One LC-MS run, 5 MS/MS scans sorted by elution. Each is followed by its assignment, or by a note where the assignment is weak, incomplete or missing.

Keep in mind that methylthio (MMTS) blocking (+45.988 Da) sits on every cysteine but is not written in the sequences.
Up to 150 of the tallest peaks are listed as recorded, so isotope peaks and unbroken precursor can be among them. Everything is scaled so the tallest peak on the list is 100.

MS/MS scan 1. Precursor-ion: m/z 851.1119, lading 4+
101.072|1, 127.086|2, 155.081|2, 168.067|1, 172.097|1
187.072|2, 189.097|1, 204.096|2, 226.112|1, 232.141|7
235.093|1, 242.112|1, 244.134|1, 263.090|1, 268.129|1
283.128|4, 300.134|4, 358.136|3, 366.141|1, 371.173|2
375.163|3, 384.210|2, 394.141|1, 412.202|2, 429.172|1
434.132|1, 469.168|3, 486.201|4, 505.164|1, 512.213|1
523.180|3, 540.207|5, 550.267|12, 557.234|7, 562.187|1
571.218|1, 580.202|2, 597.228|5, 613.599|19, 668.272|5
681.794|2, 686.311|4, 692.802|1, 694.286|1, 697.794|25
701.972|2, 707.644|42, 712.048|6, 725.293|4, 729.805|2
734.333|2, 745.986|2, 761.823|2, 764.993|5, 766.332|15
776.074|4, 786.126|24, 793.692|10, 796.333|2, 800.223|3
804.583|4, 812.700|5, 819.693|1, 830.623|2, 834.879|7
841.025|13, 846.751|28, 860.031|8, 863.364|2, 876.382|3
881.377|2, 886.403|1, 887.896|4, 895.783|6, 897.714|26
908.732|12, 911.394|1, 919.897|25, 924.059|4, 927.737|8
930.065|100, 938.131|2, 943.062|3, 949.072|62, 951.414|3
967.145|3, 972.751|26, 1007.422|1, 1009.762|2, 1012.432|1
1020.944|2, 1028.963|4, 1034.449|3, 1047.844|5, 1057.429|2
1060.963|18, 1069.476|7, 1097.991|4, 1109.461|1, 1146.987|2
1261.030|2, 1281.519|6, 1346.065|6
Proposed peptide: GENGQAGPP(ox)GPMGDPGQP(ox)GHP(ox)GM(ox)DGRP(ox)GAP(ox)GQDGR
Probability correct: 70%
Observed mass: 3400.418 Da
Matched peaks: 101.072 = imm(Q) | 127.086 = int GP-CO | 155.081 = int GP | 187.072 = b2 | 232.141 = y2 | 242.112 = int QP(ox) | 268.129 = int GPP(ox) | 358.136 = b4 | 429.172 = int ENGQ | 469.168 = b5-NH3 | 540.207 = b6-NH3 | 550.267 = y11++ | 557.234 = b6 | 571.218 = int P(ox)GPMGD | 597.228 = b7-NH3 | 613.599 = y18+++ | 694.286 = b8-NH3 | 707.644 = y21+++ | 734.333 = y15-CH4SO++ | 745.986 = y22+++ | 764.993 = y23+++ | 766.332 = y15++ | 841.025 = y25+++ | 860.031 = y26+++ | 863.364 = y17++ | 881.377 = b10 | 886.403 = y9 | 887.896 = y18-CH4SO++ | 897.714 = y27+++ | 919.897 = y18++ | 930.065 = y28+++ | 949.072 = y29+++ | 972.751 = y30+++ | 1012.432 = y20++ | 1028.963 = y21-CH4SO++ | 1034.449 = y32+++ | 1057.429 = b33+++ | 1060.963 = y21++ | 1109.461 = b12 | 1146.987 = y23++ | 1261.030 = y25++ | 1281.519 = b14 | 1346.065 = y27++

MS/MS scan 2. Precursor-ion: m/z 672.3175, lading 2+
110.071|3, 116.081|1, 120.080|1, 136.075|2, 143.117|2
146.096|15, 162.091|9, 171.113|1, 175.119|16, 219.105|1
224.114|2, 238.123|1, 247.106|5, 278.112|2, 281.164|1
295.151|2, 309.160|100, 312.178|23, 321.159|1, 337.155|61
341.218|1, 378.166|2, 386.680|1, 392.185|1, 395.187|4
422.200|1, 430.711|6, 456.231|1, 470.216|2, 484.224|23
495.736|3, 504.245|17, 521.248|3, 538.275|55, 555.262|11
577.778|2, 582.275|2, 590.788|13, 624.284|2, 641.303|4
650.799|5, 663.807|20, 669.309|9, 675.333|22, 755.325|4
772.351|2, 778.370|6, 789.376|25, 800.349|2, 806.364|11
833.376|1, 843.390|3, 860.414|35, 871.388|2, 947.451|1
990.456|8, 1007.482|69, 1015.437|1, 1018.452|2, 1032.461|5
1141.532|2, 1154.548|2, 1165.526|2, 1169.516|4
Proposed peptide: (+26)-YFFANHPEHR
Probability correct: 85%
Error: -0.2 ppm
Cleavages seen: 8 of 9
Observed mass: 1342.620 Da
Matched peaks: 110.071 = imm(H) | 120.080 = imm(F) | 136.075 = imm(Y) | 162.091 = a1 | 175.119 = y1 | 295.151 = y2-NH3 | 309.160 = a2 | 312.178 = y2 | 337.155 = b2 | 386.680 = y6-NH3++ | 422.200 = y7-NH3++ | 430.711 = y7++ | 456.231 = a3 | 470.216 = int FANH | 484.224 = b3 | 495.736 = y8-NH3++ | 504.245 = y8++ | 521.248 = y4-NH3 | 538.275 = y4 | 555.262 = b4 | 577.778 = y9++ | 663.807 = prec-NH3++ | 669.309 = b5 | 675.333 = y5 | 772.351 = y6-NH3 | 778.370 = a6 | 789.376 = y6 | 806.364 = b6 | 843.390 = y7-NH3 | 860.414 = y7 | 990.456 = y8-NH3 | 1007.482 = y8 | 1015.437 = b8-NH3 | 1032.461 = b8 | 1154.548 = y9 | 1169.516 = b9

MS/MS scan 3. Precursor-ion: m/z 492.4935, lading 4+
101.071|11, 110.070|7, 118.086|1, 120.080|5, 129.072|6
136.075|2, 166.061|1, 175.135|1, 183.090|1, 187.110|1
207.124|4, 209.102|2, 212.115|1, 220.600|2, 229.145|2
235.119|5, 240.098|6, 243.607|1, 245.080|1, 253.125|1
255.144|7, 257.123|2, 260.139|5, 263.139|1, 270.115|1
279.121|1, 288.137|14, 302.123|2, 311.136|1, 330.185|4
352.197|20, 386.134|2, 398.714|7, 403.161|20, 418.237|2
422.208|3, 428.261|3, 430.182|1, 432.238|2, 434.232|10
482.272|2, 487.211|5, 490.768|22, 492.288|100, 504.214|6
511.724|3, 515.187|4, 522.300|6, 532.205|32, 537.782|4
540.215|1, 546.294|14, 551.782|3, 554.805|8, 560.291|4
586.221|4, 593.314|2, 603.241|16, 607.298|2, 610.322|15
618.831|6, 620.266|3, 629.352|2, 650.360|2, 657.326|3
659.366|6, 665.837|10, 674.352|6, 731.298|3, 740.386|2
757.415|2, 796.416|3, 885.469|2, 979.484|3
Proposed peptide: (+26)-FNDEAQQQLAHHGLPHV
Probability correct: 90%
Error: +0.2 ppm
Cleavages seen: 14 of 16
Observed mass: 1965.945 Da
Matched peaks: 101.071 = imm(Q) | 110.070 = imm(H) | 118.086 = y1 | 120.080 = imm(F) | 207.124 = int PH-CO | 209.102 = int AH | 235.119 = int PH | 255.144 = y2 | 257.123 = int QQ | 260.139 = a2 | 288.137 = b2 | 330.185 = y6++ | 352.197 = y3 | 386.134 = b3-NH3 | 398.714 = y7++ | 403.161 = b3 | 434.232 = y8++ | 490.768 = y9++ | 522.300 = y5 | 532.205 = b4 | 546.294 = y10-NH3++ | 554.805 = y10++ | 586.221 = b5-NH3 | 603.241 = b5 | 610.322 = y11-NH3++ | 618.831 = y11++ | 659.366 = y6 | 674.352 = y12-NH3++ | 731.298 = b6 | 796.416 = y7

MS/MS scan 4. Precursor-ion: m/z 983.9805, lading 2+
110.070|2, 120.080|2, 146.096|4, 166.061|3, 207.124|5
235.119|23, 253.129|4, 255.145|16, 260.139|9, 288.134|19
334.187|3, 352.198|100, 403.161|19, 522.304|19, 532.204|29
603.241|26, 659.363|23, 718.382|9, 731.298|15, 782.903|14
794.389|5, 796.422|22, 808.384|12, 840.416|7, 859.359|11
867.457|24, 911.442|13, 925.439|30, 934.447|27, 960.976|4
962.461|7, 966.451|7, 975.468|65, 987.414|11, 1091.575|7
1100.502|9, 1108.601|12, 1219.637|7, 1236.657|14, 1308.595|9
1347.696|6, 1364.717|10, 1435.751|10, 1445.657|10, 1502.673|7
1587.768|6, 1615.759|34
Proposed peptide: (+26)-FNDEAQQQLAHHGLPHV
Probability correct: 80%
Observed mass: 1965.946 Da
Matched peaks: 110.070 = imm(H) | 120.080 = imm(F) | 146.096 = a1 | 207.124 = int PH-CO | 235.119 = int PH | 255.145 = y2 | 260.139 = a2 | 288.134 = b2 | 334.187 = y3-H2O | 352.198 = y3 | 403.161 = b3 | 522.304 = y5 | 532.204 = b4 | 603.241 = b5 | 659.363 = y6 | 718.382 = y13++ | 731.298 = b6 | 782.903 = y14++ | 796.422 = y7 | 808.384 = b14++ | 840.416 = y15++ | 859.359 = b7 | 867.457 = y8 | 925.439 = b16++ | 975.468 = prec-NH3++ | 987.414 = b8 | 1091.575 = y10-NH3 | 1100.502 = b9 | 1108.601 = y10 | 1219.637 = y11-NH3 | 1236.657 = y11 | 1308.595 = b11 | 1347.696 = y12-NH3 | 1364.717 = y12 | 1435.751 = y13 | 1445.657 = b12 | 1502.673 = b13 | 1587.768 = a14 | 1615.759 = b14

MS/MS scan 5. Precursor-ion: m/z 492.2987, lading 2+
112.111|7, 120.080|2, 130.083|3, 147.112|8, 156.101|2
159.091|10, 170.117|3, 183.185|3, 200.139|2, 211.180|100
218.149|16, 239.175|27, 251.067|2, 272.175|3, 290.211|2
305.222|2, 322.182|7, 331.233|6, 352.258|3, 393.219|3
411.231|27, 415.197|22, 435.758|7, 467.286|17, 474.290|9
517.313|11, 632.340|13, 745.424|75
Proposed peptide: (+26)-LVLDWIAK
Probability correct: 85%
Error: -2.3 ppm
Cleavages seen: 6 of 7
Observed mass: 982.583 Da
Matched peaks: 112.111 = a1 | 147.112 = y1 | 159.091 = imm(W) | 200.139 = y2-H2O | 211.180 = a2 | 218.149 = y2 | 239.175 = b2 | 331.233 = y3 | 352.258 = b3 | 415.197 = int LDW | 467.286 = b4 | 517.313 = y4 | 632.340 = y5 | 745.424 = y6

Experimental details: Material from Heligmosomoides polygyrus bakeri was analysed. L4 larvae collected 6 days post infection, cultured in vitro by sex; excretory-secretory proteins trypsin digested; LC-MS/MS on LTQ Orbitrap Elite (HCD); Mascot search against NCBInr Nematoda. Sample conditions: material: excretory-secretory products; time: L4 stage (6 days post infection). The enzyme used for digestion was trypsin. The experiment used LTQ Orbitrap Elite as its mass spectrometer.